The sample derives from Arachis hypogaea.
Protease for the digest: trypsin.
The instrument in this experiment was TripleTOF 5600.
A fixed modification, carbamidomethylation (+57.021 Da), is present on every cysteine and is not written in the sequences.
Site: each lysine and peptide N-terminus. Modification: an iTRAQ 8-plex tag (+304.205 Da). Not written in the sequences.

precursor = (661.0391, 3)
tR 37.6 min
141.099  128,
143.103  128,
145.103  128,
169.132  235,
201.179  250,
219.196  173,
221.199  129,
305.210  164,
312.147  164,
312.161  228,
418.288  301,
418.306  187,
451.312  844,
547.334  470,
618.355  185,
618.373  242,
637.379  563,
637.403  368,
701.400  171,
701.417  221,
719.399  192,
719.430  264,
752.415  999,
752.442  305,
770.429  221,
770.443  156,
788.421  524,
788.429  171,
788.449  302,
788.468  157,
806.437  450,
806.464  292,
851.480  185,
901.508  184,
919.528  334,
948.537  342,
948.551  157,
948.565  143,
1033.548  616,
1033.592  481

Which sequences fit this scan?
LEATSINPVDWK - 99%

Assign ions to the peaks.
y3 (752.415) | y1 (451.312) | b7 (1033.592) | b2 (547.334) | y2 (637.403) | b6 (919.528) | b5-H2O (788.449) | b1 (418.288) | b5 (806.464) | b4 (719.430) | b3 (618.373) | b4-H2O (701.417) | y4 (851.480) | b6-H2O (901.508) | cleaved tag (305.210) | y5 (948.551)

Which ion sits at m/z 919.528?
The ion b6 gives the peak at m/z 919.528; it corresponds to the first 6 residues (LEATSI), charge 1+.